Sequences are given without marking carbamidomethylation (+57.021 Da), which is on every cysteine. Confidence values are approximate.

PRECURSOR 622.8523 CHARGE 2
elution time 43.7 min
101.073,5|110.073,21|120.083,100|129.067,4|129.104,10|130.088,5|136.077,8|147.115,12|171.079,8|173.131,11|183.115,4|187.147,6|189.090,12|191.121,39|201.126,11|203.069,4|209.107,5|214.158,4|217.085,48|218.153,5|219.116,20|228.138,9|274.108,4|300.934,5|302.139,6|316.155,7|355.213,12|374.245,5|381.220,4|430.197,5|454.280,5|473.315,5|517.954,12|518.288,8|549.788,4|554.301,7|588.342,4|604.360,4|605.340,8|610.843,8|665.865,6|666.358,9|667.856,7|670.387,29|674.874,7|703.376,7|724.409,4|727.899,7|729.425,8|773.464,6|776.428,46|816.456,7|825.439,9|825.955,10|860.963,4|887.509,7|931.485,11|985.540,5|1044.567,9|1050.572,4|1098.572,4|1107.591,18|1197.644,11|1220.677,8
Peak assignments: 147.12 = y1, 729.43 = y7, 816.46 = y8, 931.49 = y9, 1044.57 = y10, 201.13 = b2, 1098.57 = b11, 129.10 = y1-H2O, 130.09 = y1-NH3, 183.12 = b2-H2O, 173.13 = a2
Best match: VTLDSPTAALEK [fairly high, 90%]
Modifications: none; Elemental formula: C54H93N13O20; Explained intensity: 13%; Cleavages seen: 5 of 11; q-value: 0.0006; Neutral mass: 1243.690 Da; Stretches of unproven order: V1-T2, P6-E11
Probably mixed in: FASDVQLGYNGKDVNLK (3+, m/z 623.33): 219.12 = b2, 374.25 = y3, 473.32 = y4, 588.34 = y5, 773.46 = y7, 887.51 = y8, 1050.57 = y9, 1107.59 = y10, 1220.68 = y11

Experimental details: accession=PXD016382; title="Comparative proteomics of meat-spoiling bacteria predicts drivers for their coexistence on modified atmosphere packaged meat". Sample details: material: bacterial cells; medium: meat simulation medium; time: exponential growth phase. Digestion protease: trypsin. Instrument: Q Exactive HF-X, HCD.